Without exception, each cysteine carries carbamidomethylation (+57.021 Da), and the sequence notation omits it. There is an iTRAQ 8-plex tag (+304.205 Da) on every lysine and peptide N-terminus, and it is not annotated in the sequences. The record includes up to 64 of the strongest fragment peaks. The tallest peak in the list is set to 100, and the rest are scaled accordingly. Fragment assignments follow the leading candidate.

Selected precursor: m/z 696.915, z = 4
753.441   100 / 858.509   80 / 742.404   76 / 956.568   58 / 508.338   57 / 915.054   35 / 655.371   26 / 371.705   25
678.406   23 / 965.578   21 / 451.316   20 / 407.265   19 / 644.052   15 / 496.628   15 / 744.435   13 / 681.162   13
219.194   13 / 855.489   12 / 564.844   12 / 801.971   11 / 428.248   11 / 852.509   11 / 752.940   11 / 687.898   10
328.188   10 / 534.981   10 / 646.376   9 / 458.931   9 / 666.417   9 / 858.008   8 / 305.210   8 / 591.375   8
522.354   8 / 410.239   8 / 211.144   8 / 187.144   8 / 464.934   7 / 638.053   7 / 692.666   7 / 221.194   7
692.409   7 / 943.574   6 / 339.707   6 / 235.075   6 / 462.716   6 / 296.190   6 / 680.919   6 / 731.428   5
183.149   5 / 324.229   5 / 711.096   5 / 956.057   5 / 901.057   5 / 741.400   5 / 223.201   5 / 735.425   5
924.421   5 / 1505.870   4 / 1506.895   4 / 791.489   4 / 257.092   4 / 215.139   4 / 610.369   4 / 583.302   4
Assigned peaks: 451.316 (y1), 508.338 (y2), 655.371 (y3), 328.188 (y3^2), 742.404 (y4), 371.705 (y4^2), 855.489 (y5), 428.248 (y5^2), 583.302 (b2), 564.844 (b4^2), 646.376 (b5^2), 1505.870 (b7), 753.441 (b7^2), 801.971 (b8^2), 858.509 (b9^2), 915.054 (b10^2), 965.578 (b11^2), 591.375 (y3-CH4SO), 296.190 (y3-CH4SO^2), 678.406 (y4-CH4SO), 339.707 (y4-CH4SO^2), 791.489 (y5-CH4SO), 687.898 (b6-H2O^2), 744.435 (b7-H2O^2), 956.568 (b11-H2O^2), 692.409 (parent-H2O^4), 183.149 (internal-LP-CO), 187.144 (internal-TL-CO), 211.144 (internal-LP), 215.139 (internal-TL), 235.075 (internal-SM(+15.99)), 324.229 (internal-LPL), 305.210 (cleaved tag), 692.666 (parent-H2O^4 isotope)
Proposed peptide: YDKIYTLPLLTISM(+15.99)GK, secure
Mods: oxidation on M14; Molecular formula: C108[13C]21H214N27[15N]3O34S; Explained intensity: 75%; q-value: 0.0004; Measured neutral mass: 2783.631 Da

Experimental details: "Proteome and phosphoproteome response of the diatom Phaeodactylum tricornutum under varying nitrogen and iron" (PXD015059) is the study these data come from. Species of origin: Phaeodactylum tricornutum. Enzyme: trypsin. Acquired on LTQ Orbitrap Velos.